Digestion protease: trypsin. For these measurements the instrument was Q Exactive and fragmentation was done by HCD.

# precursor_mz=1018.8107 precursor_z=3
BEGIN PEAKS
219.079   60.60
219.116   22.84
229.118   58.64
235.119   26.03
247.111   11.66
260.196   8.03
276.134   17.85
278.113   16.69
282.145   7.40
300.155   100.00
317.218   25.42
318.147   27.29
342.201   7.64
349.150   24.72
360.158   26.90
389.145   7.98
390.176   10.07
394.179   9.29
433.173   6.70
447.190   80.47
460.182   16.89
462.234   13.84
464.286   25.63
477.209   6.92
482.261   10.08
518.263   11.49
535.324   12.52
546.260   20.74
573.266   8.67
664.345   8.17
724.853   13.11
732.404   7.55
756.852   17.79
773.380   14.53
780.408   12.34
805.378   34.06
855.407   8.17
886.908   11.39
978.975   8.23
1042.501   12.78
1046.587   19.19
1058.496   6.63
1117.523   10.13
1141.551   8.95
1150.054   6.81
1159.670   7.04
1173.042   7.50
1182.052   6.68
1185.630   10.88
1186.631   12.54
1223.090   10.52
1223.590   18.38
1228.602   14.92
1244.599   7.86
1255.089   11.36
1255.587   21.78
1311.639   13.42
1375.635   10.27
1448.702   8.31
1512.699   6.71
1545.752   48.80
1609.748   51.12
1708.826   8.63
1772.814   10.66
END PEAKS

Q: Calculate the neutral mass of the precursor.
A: 3053.410 Da, found by subtracting 1.00728 from the m/z and multiplying the difference by 3.

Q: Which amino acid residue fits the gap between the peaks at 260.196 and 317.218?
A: With a residue mass of 57.021, glycine (G) matches the gap of 57.022.

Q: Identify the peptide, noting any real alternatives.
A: DIAM[+15.9949]VFQNYALYPHM[+15.9949]SVFDNMAFGLK
Assignment confidence: 99%

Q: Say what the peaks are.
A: 300.155 b3, 447.190 b4, 219.079 internal-AM[+15.9949], 229.118 b2, 1609.748 y14, 1545.752 y14-CH4SO, 805.378 y14++, 318.147 internal-AM[+15.9949]V, 235.119 internal-PH, 464.286 y4, 317.218 y3, 349.150 internal-NYA, 219.116 internal-M[+15.9949]V-CO, 1255.587 y21++ M+1, 546.260 b5, 1223.590 y21-CH4SO++ M+1, 276.134 internal-FQ, 756.852 y13++, 278.113 internal-NY, 1228.602 y11, 773.380 y14-CH4SO++, 462.234 internal-NYAL, 1311.639 y12-CH4SO, 724.853 y13-CH4SO++, 1042.501 y9, 535.324 y5, 780.408 y7, 247.111 internal-M[+15.9949]V, 518.263 a5, 886.908 y15++, 1255.089 y21++, 1772.814 y15, 1223.090 y21-CH4SO++, 1375.635 y12, 1117.523 y19++, 482.261 b5-CH4SO, 390.176 internal-FQN, 394.179 internal-M[+15.9949]VF, 1448.702 y13-CH4SO, 978.975 y17++, 260.196 y2, 1173.042 y20-NH3++, 282.145 b3-H2O, 477.209 internal-QNYA, 1512.699 y13

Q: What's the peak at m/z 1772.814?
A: Peak at m/z 1772.814, assigned y15: the last 15 residues (YPHMSVFDNMAFGLK), charge 1+.

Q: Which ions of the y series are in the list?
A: y2, y3, y4, y5, y7, y9, y11, y12, y13, y14, y15, y17, y19 and y21.